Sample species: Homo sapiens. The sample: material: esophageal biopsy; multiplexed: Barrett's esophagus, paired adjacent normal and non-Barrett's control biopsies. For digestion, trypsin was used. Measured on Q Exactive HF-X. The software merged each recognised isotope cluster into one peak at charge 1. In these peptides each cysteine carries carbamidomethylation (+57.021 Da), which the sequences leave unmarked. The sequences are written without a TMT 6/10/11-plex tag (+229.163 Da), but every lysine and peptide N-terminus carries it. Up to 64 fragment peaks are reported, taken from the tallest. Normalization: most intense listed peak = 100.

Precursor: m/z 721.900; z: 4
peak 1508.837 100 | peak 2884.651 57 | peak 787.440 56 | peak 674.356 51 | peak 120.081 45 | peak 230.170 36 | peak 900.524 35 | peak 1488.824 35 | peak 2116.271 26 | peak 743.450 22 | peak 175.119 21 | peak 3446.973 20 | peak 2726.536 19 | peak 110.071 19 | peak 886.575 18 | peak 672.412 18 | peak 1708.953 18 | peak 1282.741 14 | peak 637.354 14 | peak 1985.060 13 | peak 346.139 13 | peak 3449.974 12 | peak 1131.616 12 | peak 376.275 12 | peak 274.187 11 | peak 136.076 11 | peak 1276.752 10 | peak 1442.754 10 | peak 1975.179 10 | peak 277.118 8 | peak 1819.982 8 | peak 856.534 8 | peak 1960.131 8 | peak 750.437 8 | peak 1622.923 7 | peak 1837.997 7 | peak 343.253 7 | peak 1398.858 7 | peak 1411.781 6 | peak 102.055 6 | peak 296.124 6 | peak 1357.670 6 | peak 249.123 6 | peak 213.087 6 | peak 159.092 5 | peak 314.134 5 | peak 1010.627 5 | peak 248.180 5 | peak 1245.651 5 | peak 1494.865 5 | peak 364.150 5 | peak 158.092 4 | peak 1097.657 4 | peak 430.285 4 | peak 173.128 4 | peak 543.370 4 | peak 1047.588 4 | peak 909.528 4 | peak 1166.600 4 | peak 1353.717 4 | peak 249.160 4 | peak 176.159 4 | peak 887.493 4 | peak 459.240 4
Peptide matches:
1. SLEDLIFESLPENASHKLEVR (confidence 0.95)
PTMs: only the fixed ones | Backbone bonds with an ion: 13 of 20 | Protein: Arginyl-tRNA--protein transferase 1 (ATE1, O95260) | Neutral mass: 2883.571 Da | Residues the ladder does not order: S1-L2, E3-D4, S9-L10, N13-A14, H16-E19
Fragment ions:
peak 1508.837 100 [y11] | peak 2884.651 57 [n/a] | peak 787.440 56 [b5] | peak 674.356 51 [b4] | peak 120.081 45 [imm. F] | peak 230.170 36 [cleaved tag] | peak 900.524 35 [b6] | peak 1488.824 35 [n/a] | peak 2116.271 26 [n/a] | peak 743.450 22 [n/a] | peak 175.119 21 [y1] | peak 3446.973 20 [n/a] | peak 2726.536 19 [n/a] | peak 110.071 19 [imm. H] | peak 886.575 18 [n/a] | peak 672.412 18 [n/a] | peak 1708.953 18 [y13] | peak 1282.741 14 [y9] | peak 637.354 14 [n/a] | peak 1985.060 13 [y15] | peak 346.139 13 [internal FES-H2O] | peak 3449.974 12 [n/a] | peak 1131.616 12 [n/a] | peak 376.275 12 [n/a] | peak 274.187 11 [y2] | peak 136.076 11 [n/a] | peak 1276.752 10 [n/a] | peak 1442.754 10 [n/a] | peak 1975.179 10 [n/a] | peak 277.118 8 [internal FE] | peak 1819.982 8 [y14-H2O] | peak 856.534 8 [n/a] | peak 1960.131 8 [n/a] | peak 750.437 8 [n/a] | peak 1622.923 7 [n/a] | peak 1837.997 7 [y14] | peak 343.253 7 [n/a] | peak 1398.858 7 [n/a] | peak 1411.781 6 [y10] | peak 102.055 6 [imm. E] | peak 296.124 6 [n/a] | peak 1357.670 6 [n/a] | peak 249.123 6 [internal FE-CO] | peak 213.087 6 [n/a] | peak 159.092 5 [n/a] | peak 314.134 5 [n/a] | peak 1010.627 5 [y6] | peak 248.180 5 [n/a] | peak 1245.651 5 [b9-H2O] | peak 1494.865 5 [n/a] | peak 364.150 5 [internal FES] | peak 158.092 4 [y1-NH3] | peak 1097.657 4 [y7] | peak 430.285 4 [b2] | peak 173.128 4 [n/a] | peak 543.370 4 [n/a] | peak 1047.588 4 [b7] | peak 909.528 4 [n/a] | peak 1166.600 4 [n/a] | peak 1353.717 4 [n/a] | peak 249.160 4 [n/a] | peak 176.159 4 [n/a] | peak 887.493 4 [n/a] | peak 459.240 4 [n/a]